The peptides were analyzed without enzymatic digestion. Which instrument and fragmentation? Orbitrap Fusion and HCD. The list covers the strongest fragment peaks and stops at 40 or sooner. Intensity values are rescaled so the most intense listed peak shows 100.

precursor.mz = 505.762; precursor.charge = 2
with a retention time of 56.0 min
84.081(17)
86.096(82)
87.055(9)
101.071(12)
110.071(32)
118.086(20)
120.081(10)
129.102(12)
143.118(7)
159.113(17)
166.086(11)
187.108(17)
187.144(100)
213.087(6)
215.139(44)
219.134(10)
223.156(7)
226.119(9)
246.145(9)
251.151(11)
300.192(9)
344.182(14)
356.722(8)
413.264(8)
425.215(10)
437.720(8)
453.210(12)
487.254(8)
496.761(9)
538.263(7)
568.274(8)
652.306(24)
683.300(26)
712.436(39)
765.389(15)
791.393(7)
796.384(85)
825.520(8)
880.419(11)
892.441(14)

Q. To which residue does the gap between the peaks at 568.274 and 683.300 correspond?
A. The two peaks differ by 115.026; this matches aspartate (D), residue mass 115.027.

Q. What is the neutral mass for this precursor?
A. Multiplying (m/z − 1.00728) by 2 gives a neutral mass of 1009.509 Da.

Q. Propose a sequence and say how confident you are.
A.
* TLIDSHPDI [99%]

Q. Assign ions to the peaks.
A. y3 = 344.182; y5 = 568.274; y6 = 683.300; y7 = 796.384; b2 = 215.139; a2 = 187.144; precursor-H2O(2+) = 496.761; internal-PD = 213.087; internal-IDSH = 453.210; imm L/I = 86.096; imm H = 110.071

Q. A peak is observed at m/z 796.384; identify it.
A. The ion y7 gives the peak at m/z 796.384; it corresponds to the last 7 residues (IDSHPDI), charge 1+.

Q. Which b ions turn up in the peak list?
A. b2.

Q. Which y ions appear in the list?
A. y3, y5, y6 and y7.

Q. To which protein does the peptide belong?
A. Condensin-2 complex subunit D3 (NCAPD3, P42695), residues 1024 to 1032.